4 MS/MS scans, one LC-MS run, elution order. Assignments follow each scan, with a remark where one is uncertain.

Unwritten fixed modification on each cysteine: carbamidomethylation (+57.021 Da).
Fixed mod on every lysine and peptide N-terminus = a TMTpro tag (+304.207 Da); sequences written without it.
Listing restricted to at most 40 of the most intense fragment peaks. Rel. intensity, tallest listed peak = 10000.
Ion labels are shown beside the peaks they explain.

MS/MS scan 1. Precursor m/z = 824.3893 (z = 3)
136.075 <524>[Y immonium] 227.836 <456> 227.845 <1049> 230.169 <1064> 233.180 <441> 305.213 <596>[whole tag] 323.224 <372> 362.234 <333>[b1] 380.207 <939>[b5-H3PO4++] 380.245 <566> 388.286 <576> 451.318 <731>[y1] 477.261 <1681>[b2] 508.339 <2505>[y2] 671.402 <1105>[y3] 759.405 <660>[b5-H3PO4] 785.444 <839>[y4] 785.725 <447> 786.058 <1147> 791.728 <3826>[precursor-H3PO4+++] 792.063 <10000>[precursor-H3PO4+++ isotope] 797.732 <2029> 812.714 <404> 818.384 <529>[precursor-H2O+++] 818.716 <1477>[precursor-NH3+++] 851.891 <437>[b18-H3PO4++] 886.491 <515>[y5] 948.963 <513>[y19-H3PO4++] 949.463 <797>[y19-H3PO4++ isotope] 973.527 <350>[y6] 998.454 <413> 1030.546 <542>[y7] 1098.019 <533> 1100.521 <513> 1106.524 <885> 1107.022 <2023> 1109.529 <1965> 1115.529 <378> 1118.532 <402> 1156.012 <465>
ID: GN[+0.9840]RGS[+79.9663]GGGGGGGGQGSTNYGK
Confidence: 90%
Next best: n/a

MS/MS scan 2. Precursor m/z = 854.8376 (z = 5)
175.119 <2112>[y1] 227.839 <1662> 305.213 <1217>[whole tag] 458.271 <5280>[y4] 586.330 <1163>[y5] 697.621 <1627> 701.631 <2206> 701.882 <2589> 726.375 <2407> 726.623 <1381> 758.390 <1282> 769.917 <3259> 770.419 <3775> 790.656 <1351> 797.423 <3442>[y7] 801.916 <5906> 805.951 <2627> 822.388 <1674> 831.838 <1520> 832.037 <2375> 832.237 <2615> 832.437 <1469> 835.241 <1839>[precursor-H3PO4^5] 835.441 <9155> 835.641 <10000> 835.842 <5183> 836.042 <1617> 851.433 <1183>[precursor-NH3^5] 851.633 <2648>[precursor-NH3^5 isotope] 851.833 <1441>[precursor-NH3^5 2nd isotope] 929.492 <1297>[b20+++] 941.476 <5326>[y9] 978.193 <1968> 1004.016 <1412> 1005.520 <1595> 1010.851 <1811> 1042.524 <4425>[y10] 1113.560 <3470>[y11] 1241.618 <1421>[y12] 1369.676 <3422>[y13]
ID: S[+79.9663]RGPPRPRPAPAVGEAEDKEN[+0.9840]QQATSGPNQPSVR
Confidence: 75%
Next best: S[+79.9663]RGPPRPRPAPAVGEAEDKENQQATSGPNQPSVR via the M+1 peak (10%); S[+79.9663]RGPPRPRPAPAVGEAEDKENQ[+0.9840]QATSGPNQPSVR (5%)
A deamidated peptide is hard to tell from a heavier isotope of the unmodified one.

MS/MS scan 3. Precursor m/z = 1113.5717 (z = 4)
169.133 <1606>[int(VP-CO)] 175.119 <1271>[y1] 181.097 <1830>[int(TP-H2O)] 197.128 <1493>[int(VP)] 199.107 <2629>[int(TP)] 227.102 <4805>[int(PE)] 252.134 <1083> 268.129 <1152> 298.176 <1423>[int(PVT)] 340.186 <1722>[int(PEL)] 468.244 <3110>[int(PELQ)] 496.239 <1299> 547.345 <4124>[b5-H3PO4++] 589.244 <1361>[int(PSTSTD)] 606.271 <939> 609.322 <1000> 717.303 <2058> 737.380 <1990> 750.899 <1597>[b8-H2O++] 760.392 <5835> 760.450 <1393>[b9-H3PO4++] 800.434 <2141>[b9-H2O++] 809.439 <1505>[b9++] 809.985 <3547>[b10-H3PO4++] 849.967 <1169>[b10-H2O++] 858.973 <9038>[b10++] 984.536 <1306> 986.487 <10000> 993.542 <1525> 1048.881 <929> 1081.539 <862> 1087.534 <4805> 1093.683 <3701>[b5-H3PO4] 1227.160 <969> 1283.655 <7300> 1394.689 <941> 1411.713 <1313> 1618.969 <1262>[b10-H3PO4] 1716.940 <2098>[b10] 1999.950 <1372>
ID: SSVKT[+79.9663]PETVVPAAPELQPSTSTDQPVTPEPTSRATR via the M+1 peak
Confidence: 20%
Next best: SSVKT[+79.9663]PETVVPAAPELQ[+0.9840]PSTSTDQPVTPEPTSRATR (15%); SSVKT[+79.9663]PETVVPAAPELQPSTSTDQ[+0.9840]PVTPEPTSRATR (15%)
A deamidated peptide is hard to tell from a heavier isotope of the unmodified one.

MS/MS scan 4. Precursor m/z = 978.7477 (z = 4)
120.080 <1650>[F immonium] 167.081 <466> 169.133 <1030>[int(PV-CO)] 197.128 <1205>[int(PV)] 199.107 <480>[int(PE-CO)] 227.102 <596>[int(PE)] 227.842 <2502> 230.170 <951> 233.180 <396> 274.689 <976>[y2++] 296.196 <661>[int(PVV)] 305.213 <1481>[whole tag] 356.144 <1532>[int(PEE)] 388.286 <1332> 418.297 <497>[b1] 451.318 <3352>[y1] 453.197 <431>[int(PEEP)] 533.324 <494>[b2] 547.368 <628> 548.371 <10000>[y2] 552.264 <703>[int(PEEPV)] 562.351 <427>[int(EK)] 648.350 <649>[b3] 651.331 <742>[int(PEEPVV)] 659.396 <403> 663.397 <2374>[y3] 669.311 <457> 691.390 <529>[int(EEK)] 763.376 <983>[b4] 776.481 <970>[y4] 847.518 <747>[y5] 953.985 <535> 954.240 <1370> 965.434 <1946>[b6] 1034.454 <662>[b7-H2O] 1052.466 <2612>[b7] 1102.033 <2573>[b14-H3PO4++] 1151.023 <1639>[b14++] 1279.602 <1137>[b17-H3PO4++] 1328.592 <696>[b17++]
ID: LDDDSDSPS[+79.9663]FFEEKPEEPVVLALDPK via the M+1 peak
Confidence: 85%
Next best: LDDDSDS[+79.9663]PSFFEEKPEEPVVLALDPK via the M+1 peak (15%)
These differ only in where the modification sits.

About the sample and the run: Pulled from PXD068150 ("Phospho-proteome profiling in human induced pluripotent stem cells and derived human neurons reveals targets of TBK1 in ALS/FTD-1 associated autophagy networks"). The sample derives from Homo sapiens. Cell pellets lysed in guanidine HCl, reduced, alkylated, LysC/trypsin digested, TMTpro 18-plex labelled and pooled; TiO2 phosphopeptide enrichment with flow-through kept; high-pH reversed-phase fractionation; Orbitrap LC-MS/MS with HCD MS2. Experimental condition: method: TMTpro 18-plex, Orbitrap HCD MS2. Enzymatic digestion was performed using trypsin. The experiment used HCD for fragmentation.